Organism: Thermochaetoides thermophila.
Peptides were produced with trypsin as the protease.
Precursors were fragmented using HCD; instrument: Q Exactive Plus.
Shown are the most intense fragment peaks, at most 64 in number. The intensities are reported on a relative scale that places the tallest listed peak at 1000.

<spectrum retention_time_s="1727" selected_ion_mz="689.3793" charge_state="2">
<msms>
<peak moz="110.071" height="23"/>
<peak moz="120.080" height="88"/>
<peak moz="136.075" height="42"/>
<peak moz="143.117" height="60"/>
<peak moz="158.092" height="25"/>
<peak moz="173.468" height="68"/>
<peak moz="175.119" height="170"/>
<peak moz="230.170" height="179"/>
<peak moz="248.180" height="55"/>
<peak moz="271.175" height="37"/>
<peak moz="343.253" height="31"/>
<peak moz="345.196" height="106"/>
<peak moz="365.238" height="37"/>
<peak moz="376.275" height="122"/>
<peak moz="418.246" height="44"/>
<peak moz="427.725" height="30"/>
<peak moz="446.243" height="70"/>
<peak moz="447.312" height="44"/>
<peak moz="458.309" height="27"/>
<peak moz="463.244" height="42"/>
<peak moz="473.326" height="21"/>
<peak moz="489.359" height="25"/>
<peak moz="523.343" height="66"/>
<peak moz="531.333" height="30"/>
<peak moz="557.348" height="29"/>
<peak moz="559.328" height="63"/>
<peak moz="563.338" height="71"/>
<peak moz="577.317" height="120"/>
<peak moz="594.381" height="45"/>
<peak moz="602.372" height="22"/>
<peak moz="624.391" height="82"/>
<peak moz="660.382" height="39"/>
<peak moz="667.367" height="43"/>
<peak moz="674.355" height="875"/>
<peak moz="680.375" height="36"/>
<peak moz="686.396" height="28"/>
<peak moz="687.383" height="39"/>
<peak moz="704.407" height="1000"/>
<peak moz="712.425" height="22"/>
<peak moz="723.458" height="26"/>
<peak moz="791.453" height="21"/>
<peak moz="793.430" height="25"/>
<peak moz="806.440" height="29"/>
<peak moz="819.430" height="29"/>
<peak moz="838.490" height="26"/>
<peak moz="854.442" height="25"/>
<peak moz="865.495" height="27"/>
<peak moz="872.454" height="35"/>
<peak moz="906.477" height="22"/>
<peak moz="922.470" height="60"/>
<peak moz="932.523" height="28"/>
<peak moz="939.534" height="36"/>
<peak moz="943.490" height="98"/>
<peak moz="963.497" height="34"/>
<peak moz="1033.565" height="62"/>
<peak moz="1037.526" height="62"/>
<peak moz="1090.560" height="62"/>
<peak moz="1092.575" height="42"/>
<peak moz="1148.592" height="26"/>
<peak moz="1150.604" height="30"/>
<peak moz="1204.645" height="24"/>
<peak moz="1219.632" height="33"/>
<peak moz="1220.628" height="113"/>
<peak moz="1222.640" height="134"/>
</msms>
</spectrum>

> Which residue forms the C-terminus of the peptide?
Arginine, R.

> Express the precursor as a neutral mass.
It is 1376.744 Da, since (m/z − 1.00728) × 2 gives that value.

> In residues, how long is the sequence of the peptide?
10 residues.

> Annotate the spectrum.
175.119: y1 +R, 704.407: y6, 819.430: y7 +D, 932.523: y8 +I, 1033.565: y9 +T, 345.196: b1 +[+229.1629]-D, 446.243: b2 +T, 559.328: b3 +I, 674.355: b4 +D, 872.454: b6 +PT, 943.490: b7 +A, 1090.560: b8 +F, 158.092: y1-NH3, 271.175: y2-NH3, 686.396: y6-H2O, 687.383: y6-NH3, 854.442: b6-H2O, 418.246: a2, 531.333: a3, 680.375: prec-H2O^2+, 120.080: imm(F), 230.170: tag ion

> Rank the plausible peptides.
[+229.1629]-DTIDPTAFLR 0.99

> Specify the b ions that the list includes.
b1, b2, b3, b4, b6, b7 and b8.

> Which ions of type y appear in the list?
y1, y6, y7, y8 and y9.

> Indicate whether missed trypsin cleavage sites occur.
Zero.

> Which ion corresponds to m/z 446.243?
It is b2 at m/z 446.243: the first 2 residues (DT), charge 1+.